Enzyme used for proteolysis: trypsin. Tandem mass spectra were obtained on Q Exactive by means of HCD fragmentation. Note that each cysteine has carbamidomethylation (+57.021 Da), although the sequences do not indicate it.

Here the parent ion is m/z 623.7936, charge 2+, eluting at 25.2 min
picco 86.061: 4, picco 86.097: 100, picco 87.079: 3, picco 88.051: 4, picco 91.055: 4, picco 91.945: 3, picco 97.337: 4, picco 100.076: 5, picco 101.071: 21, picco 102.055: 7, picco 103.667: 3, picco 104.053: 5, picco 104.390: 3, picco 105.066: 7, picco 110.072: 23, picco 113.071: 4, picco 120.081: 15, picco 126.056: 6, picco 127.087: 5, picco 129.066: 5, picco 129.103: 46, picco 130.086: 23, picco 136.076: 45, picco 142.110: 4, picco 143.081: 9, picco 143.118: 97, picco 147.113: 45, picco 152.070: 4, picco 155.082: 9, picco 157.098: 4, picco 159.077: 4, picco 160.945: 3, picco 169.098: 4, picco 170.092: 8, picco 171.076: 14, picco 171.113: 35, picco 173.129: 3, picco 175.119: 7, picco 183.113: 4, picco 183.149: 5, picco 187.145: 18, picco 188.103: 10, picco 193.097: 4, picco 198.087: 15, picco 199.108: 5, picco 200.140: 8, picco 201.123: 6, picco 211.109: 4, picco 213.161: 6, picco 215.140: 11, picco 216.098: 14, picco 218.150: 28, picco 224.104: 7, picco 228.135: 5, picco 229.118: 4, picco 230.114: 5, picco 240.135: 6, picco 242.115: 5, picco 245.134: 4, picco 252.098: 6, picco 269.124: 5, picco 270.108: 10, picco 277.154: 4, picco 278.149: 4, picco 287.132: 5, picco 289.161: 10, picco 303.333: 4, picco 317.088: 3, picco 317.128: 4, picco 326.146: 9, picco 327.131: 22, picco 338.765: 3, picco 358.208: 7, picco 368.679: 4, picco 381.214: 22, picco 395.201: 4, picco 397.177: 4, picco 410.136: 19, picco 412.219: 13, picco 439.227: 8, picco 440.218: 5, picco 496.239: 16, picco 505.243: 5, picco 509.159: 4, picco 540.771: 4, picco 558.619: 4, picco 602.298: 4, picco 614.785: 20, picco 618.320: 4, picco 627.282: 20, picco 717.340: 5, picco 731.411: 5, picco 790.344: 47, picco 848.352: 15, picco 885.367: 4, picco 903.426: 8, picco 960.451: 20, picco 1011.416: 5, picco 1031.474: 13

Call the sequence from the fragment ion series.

Neutral precursor mass: 1245.573 Da, from m/z 623.7936 at charge 2+.

We read the y series from the C-terminus, starting from water plus a proton (19.018):
y1 147.113: +128.095 = K
y2 218.150: +71.037 = A
y3 381.214: +163.064 = Y
y4 496.239: +115.025 = D
y5 627.282: +131.043 = M
y6 790.344: +163.062 = Y
y7 903.426: +113.082 = L/I
y8 960.451: +57.025 = G
y9 1031.474: +71.023 = A
Final y -> MH+: 215.11 = tentatively N + T, or Q + S, order unknown

From a start of one proton (1.007), the b ions read from the N-terminal end:
b2 216.098: +215.091 = tentatively N + T, or Q + S, order unknown
b3 287.132: +71.034 = A

Putting the steps together: <gap 215.091>AGLYMDYAK. This is not a full sequence. L is written for L/I.

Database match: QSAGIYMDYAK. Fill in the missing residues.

215.091: QS, 215.091 by calculation
The peptide's calculated mass is 1245.570 Da.

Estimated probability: 0.99
Fragment annotation: 147.11 y1, 218.15 y2, 381.21 y3, 496.24 y4, 627.28 y5, 790.34 y6, 903.43 y7, 960.45 y8, 1031.47 y9, 216.10 b2, 287.13 b3, 129.10 y1-H2O, 130.09 y1-NH3, 200.14 y2-H2O, 201.12 y2-NH3, 198.09 b2-H2O, 269.12 b3-H2O, 270.11 b3-NH3, 326.15 b4-H2O, 327.13 b4-NH3, 439.23 b5-H2O, 440.22 b5-NH3, 602.30 b6-H2O, 848.35 b8-H2O, 1011.42 b9-H2O, 101.07 a1, 188.10 a2, 614.79 p-H2O²⁺, 129.07 int. AG, 143.12 int. GI-CO, 159.08 int. SA, 171.11 int. GI, 277.15 int. IY, 410.14 int. YMD, 86.10 immonium L/I, 104.05 immonium M, 136.08 immonium Y